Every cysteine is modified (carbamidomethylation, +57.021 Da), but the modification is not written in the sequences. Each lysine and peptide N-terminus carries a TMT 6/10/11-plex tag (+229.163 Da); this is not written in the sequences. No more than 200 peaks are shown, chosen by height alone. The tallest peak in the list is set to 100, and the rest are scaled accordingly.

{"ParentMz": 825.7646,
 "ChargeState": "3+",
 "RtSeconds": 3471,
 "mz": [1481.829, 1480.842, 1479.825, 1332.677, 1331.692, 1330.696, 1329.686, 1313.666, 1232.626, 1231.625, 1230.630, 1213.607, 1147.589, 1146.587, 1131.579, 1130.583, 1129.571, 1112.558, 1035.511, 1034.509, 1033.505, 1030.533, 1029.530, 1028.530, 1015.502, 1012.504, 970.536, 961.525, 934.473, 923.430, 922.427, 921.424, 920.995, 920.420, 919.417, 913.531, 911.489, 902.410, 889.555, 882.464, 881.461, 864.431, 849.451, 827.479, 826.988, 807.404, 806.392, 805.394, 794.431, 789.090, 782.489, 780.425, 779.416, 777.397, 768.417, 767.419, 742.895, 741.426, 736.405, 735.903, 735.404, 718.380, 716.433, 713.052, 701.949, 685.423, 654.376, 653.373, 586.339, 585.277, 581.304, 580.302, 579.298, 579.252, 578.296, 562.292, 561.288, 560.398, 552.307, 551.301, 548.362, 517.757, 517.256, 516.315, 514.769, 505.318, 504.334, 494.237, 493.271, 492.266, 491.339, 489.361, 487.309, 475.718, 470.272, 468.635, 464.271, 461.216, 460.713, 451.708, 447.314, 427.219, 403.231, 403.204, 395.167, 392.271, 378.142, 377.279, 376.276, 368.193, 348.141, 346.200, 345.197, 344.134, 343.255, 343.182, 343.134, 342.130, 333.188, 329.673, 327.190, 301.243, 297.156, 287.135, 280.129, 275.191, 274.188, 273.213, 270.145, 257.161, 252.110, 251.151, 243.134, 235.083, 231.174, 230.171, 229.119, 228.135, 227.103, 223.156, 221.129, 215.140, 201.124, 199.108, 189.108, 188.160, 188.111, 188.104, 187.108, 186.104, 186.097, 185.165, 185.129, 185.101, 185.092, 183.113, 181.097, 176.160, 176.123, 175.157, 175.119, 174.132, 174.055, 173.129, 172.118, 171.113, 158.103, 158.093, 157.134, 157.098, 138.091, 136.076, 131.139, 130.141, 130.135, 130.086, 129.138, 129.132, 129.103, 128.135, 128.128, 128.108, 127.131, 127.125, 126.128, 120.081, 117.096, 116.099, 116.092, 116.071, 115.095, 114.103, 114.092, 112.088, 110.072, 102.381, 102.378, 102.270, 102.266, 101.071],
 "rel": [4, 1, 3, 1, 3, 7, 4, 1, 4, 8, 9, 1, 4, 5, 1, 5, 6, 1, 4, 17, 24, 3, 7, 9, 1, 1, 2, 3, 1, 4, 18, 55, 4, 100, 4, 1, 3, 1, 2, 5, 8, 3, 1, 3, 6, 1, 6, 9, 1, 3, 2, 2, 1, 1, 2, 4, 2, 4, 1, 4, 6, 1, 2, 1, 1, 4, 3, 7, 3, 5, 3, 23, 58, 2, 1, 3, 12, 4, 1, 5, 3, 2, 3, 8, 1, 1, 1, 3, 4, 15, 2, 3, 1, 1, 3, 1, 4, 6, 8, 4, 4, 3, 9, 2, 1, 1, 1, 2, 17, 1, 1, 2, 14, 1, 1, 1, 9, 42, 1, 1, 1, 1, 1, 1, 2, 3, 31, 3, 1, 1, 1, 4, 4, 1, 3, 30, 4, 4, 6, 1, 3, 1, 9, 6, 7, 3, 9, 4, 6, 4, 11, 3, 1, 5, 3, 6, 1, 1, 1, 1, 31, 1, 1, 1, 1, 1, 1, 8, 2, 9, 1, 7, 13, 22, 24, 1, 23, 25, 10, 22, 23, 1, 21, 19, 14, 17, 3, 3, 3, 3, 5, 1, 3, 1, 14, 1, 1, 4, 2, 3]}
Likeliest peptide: DFSPEDIIVTTFNNHIEVR [secure]
Modifications: only the fixed ones; Formula: C108[13C]4H172N27[15N]O35; Monoisotopic mass: 2474.2644 Da; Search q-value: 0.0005; Organism: Mus musculus; Measured neutral mass: 2474.272 Da
Annotation: y1+ +R at 175.119, y2+ +V at 274.188, y3+ +E at 403.231, y4+ +I at 516.315, y5+ +H at 653.373, y5++ at 327.190, y6+ +N at 767.419, y7+ +N at 881.461, y8+ +F at 1028.530, y8++ at 514.769, y9+ +T at 1129.571, y10+ +T at 1230.630, y11+ +V at 1329.686, b1+ +D at 345.197, b2+ +F at 492.266, b3+ +S at 579.298, b5+ +PE at 805.394, b6+ +D at 920.420, b7+ +I at 1033.505, b8+ +I at 1146.587, y1-NH3+ at 158.093, y2-NH3+ at 257.161, y7-NH3+ at 864.431, y9-NH3+ at 1112.558, y10-NH3+ at 1213.607, b3-H2O+ at 561.288, b6-H2O+ at 902.410, b7-H2O+ at 1015.502, a2+ at 464.271, a3+ at 551.301, a5+ at 777.397, int SP-CO at 157.098, int VT-CO at 173.129, int VT-H2O at 183.113, int SP at 185.092, int PE-CO at 199.108, int VT at 201.124, int IE-CO at 215.140, int HI-CO at 223.156, int PE at 227.103, int DI at 229.119, int IE at 243.134, int HI at 251.151, int NH at 252.110, int PED at 342.130, int NHIE at 494.237, Imm-H at 110.072, Imm-R-NH3 at 112.088, Imm-F at 120.081, tag ion at 230.171, reporter at 126.128, reporter at 127.125, reporter at 127.131, reporter at 128.128, reporter at 128.135, reporter at 129.132, reporter at 129.138, reporter at 130.135, reporter at 130.141, reporter at 131.139, int SP-CO isotope at 158.103, y1+ isotope at 176.123, tag ion isotope at 231.174, y2+ isotope at 275.191, int PED isotope at 343.134, int PED 2nd isotope at 344.134, b1+ isotope at 346.200, b2+ isotope at 493.271, a3+ isotope at 552.307, b3-H2O+ isotope at 562.292, b3+ isotope at 580.302, b3+ 2nd isotope at 581.304, y5+ isotope at 654.376, y6+ isotope at 768.417, b5+ isotope at 806.392, y7+ isotope at 882.464, b6+ isotope at 921.424, b6+ 2nd isotope at 922.427, b6+ 3rd isotope at 923.430, y8+ isotope at 1029.530, y8+ 2nd isotope at 1030.533, b7+ isotope at 1034.509, b7+ 2nd isotope at 1035.511, y9+ isotope at 1130.583, y9+ 2nd isotope at 1131.579, b8+ isotope at 1147.589, y10+ isotope at 1231.625, y10+ 2nd isotope at 1232.626

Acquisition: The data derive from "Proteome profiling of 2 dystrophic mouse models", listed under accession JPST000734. Sample: Mus musculus. Muscle cryosections lysed in SDS, filter-aided digestion with trypsin, TMT10plex labelling, IPG-IEF pH 3.7-4.9 peptide fractionation; nanoLC C18 with DMSO/formic acid gradient, Q Exactive data-dependent top-5 HCD. Proteolysis was carried out with trypsin. The mass spectrometer used was Q Exactive, with HCD as the fragmentation method.